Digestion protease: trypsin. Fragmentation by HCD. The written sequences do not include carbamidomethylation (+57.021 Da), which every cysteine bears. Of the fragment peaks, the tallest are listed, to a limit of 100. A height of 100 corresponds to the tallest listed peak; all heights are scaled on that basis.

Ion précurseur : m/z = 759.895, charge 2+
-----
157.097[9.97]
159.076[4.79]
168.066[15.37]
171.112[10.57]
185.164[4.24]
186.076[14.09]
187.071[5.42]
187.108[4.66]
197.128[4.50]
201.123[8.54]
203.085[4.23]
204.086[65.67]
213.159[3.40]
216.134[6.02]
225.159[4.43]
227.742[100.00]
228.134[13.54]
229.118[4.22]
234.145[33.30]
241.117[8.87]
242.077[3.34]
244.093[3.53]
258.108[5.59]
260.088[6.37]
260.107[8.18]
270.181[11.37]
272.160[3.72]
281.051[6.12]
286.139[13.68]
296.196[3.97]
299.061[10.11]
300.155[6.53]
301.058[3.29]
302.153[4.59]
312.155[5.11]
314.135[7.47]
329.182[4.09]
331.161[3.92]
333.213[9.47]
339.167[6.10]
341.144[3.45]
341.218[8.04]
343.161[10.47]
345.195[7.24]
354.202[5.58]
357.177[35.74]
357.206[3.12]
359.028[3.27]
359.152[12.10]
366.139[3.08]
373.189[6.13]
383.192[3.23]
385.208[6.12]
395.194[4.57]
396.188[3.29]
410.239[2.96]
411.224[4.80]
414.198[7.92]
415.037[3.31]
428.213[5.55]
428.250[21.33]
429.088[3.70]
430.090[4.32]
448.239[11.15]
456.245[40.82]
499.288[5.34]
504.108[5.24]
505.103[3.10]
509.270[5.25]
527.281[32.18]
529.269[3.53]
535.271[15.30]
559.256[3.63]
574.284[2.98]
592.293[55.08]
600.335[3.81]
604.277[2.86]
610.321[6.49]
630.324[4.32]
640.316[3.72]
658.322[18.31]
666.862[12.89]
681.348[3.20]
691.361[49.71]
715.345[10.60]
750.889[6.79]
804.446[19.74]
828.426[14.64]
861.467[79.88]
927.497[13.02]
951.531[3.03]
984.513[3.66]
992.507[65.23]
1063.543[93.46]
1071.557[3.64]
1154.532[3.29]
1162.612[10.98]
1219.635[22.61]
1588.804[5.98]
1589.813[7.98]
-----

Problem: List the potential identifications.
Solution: ADIGVAMGIVGSDVSK, 99%

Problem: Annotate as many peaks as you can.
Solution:
1063.54  y_11
861.47  y_9
992.51  y_10
592.29  y_6
691.36  y_7
456.25  b_5
357.18  b_4
234.15  y_2
527.28  b_6
1219.64  y_13
428.25  a_5
804.45  y_8
658.32  b_7
535.27  y_5
828.43  b_9
286.14  internal DIG
228.13  internal GVA
927.50  b_10
666.86  y_14(2+)
270.18  internal IGV
448.24  y_4
1162.61  y_12
715.35  b_8
171.11  internal IG
157.10  internal GV
333.21  y_3
201.12  internal DI-28
260.11  internal AMG
341.22  internal IGVA
750.89  precursor-18(2+)
300.16  b_3
610.32  y_13(2+)
260.09  internal GSD
373.19  internal AMGI
385.21  internal DIGV
339.17  b_4-18
216.13  y_2-18
187.07  b_2
499.29  a_6
509.27  b_6-18
159.08  a_2
187.11  internal VS
302.15  internal VAM
630.32  a_7
185.16  internal IV-28
203.09  internal AM
229.12  internal DI
329.18  a_4
272.16  a_3
640.32  b_7-18
984.51  b_11
1071.56  b_12
213.16  internal IV
242.08  internal GSD-18
574.28  y_6-18

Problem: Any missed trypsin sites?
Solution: Count: 0.

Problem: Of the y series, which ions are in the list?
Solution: y2, y3, y4, y5, y6, y7, y8, y9, y10, y11, y12, y13 and y14.

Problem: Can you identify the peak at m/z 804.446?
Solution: The peak at m/z 804.446 belongs to y_8, i.e. the last 8 residues (IVGSDVSK), charge 1+.

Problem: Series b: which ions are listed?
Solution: b2, b3, b4, b5, b6, b7, b8, b9, b10, b11 and b12.